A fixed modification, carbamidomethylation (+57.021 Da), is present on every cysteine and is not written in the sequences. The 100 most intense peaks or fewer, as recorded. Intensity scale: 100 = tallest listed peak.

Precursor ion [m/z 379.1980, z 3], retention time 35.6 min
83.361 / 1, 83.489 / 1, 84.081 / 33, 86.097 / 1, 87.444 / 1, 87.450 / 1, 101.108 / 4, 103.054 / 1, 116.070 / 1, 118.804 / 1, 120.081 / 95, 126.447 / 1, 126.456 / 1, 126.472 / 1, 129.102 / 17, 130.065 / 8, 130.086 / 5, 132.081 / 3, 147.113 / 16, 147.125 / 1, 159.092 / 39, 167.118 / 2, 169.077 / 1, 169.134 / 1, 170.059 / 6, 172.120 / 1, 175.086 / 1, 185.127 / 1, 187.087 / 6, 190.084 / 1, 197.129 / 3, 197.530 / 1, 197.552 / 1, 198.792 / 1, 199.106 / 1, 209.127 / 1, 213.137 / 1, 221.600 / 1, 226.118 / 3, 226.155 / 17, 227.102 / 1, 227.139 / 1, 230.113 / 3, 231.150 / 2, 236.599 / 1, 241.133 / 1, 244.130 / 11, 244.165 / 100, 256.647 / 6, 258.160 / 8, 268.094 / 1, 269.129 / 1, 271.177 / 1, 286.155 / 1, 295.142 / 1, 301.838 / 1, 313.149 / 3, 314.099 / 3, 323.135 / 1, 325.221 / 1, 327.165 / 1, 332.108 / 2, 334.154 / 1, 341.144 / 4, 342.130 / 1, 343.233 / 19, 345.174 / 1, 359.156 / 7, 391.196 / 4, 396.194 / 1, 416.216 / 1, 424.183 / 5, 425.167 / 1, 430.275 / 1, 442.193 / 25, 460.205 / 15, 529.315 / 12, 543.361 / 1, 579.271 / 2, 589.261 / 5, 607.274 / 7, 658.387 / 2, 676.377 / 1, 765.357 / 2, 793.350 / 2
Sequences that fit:
* KDDTFWVPK 99%
Mods: none
Molecular formula: C54H78N12O15
Mass error: +1.1 ppm
Matched intensity: 85%
Bonds covered: 7 of 8
Taxon: Sordaria macrospora
Observed mass: 1134.572 Da
Peak assignments: 147.113 [y1] | 244.165 [y2] | 343.233 [y3] | 172.120 [y3^2] | 529.315 [y4] | 676.377 [y5] | 244.130 [b2] | 359.156 [b3] | 460.205 [b4] | 607.274 [b5] | 793.350 [b6] | 129.102 [y1-18] | 130.086 [y1-17] | 226.155 [y2-18] | 227.139 [y2-17] | 256.647 [y4-17^2] | 226.118 [b2-18] | 227.102 [b2-17] | 341.144 [b3-18] | 342.130 [b3-17] | 442.193 [b4-18] | 221.600 [b4-18^2] | 589.261 [b5-18] | 101.108 [a1] | 765.357 [a6] | 169.134 [int VP-28] | 197.129 [int VP] | 258.160 [int WV-28] | 286.155 [int WV] | 314.099 [int DDT-18] | 332.108 [int DDT] | 334.154 [int FW] | 84.081 [immonium K-17] | 120.081 [immonium F] | 159.092 [immonium W]

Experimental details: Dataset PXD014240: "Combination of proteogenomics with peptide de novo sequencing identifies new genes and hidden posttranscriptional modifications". The sample under study is from Sordaria macrospora. Experimental condition: strain: R19027 (wild type); genotype: wild type; genome: PRJNA391581; material: mycelium; time: 7 days; medium: BMM liquid medium; method: trypsin digestion, pH 8. Enzyme used for proteolysis: trypsin.